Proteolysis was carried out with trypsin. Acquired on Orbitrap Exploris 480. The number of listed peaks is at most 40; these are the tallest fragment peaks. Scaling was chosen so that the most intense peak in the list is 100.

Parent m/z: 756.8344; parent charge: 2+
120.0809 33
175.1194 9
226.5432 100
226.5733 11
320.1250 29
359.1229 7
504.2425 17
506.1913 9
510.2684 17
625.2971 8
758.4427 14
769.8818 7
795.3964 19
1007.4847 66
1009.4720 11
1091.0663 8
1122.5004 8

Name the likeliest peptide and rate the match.
FGDADPDGIDTAYR (confidence 99%)

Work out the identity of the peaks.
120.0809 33 imm(F)
175.1194 9 y1+
226.5432 100 ?
226.5733 11 ?
320.1250 29 b3+
359.1229 7 internal GDAD
504.2425 17 y9++
506.1913 9 b5+
510.2684 17 y4+
625.2971 8 y5+
758.4427 14 ?
769.8818 7 ?
795.3964 19 y7+
1007.4847 66 y9+
1009.4720 11 ?
1091.0663 8 ?
1122.5004 8 y10+

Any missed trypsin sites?
It has none.

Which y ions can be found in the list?
y1, y4, y5, y7, y9 and y10.